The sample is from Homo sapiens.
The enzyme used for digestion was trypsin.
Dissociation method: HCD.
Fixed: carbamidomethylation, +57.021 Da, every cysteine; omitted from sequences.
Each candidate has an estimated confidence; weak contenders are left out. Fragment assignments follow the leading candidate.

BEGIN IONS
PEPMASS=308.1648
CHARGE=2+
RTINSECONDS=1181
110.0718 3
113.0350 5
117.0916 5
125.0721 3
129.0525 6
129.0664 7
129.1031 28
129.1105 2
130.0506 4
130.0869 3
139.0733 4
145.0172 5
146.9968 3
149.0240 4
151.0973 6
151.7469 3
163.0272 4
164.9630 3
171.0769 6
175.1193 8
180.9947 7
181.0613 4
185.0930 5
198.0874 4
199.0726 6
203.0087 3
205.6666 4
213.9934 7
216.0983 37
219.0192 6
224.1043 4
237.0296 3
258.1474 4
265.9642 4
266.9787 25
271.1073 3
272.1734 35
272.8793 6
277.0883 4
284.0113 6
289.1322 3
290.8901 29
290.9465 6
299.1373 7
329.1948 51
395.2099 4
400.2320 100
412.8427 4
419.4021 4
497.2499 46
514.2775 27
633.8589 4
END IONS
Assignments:
129.0664: int(AG)
175.1193: y1
198.0874: b2-H2O
199.0726: b2-NH3
216.0983: b2
272.1734: y2
329.1948: y3
400.2320: y4
497.2499: y5-NH3
514.2775: y5
Hits: {"TNAGPR": "99%"}
Modifications: none | Formula: C24H42N10O9 | Precursor mass error: +2.3 ppm | From protein: Ubiquitin-fold modifier-conjugating enzyme 1 (UFC1, Q9Y3C8) | Residues: 18-23 | Species: Homo sapiens | Measured neutral mass: 614.315 Da | Stretches of unproven order: none